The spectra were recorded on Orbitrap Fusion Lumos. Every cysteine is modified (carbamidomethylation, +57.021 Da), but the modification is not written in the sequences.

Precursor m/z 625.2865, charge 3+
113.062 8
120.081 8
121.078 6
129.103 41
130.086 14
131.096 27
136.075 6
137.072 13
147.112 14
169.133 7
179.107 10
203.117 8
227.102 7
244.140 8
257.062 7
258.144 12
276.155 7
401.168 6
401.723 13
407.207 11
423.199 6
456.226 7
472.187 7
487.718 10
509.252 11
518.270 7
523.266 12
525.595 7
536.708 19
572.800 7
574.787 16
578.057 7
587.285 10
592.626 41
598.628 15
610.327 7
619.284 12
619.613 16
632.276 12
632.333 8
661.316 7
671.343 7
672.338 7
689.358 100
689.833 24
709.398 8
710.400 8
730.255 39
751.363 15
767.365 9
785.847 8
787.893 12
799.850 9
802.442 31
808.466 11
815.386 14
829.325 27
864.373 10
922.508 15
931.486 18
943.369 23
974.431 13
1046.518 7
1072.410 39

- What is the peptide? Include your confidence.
  SRS[+79.9663]FGDVNEIGAREEK
Certainty: 0.90
Also possible: S[+79.9663]RSFGDVNEIGAREEK, probability 0.10
Localization is not certain.

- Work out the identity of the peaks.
  imm. F at 120.081; y1-18 at 129.103; y1-17 at 130.086; y1 at 147.112; b2 at 244.140; y2-18 at 258.144; y2 at 276.155; y7^2 at 401.723; b8-98^2 at 423.199; b8^2 at 472.187; b9-98^2 at 487.718; y9^2 at 523.266; b9^2 at 536.708; y10^2 at 572.800; prec-98^3 at 592.626; prec-18^3 at 619.284; prec-17^3 at 619.613; b6-98 at 632.276; y5 at 632.333; y6-18 at 671.343; y6 at 689.358; b6 at 730.255; b14^2 at 799.850; y7 at 802.442; b15-98^2 at 815.386; b7 at 829.325; b15^2 at 864.373; y8 at 931.486; b8 at 943.369; b9-98 at 974.431; b9 at 1072.410

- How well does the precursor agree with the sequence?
  The mass error is +0.5 ppm, as the calculated m/z is 625.2862.

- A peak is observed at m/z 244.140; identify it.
  At m/z 244.140: b2, corresponding to the first 2 residues (SR), charge 1+.

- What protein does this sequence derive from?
  Probable clathrin assembly protein At4g32285 (At4g32285, Q8S9J8), residues 205 to 220.

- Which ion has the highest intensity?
  Peak m/z 689.358 -> y6: the last 6 residues (GAREEK), charge 1+.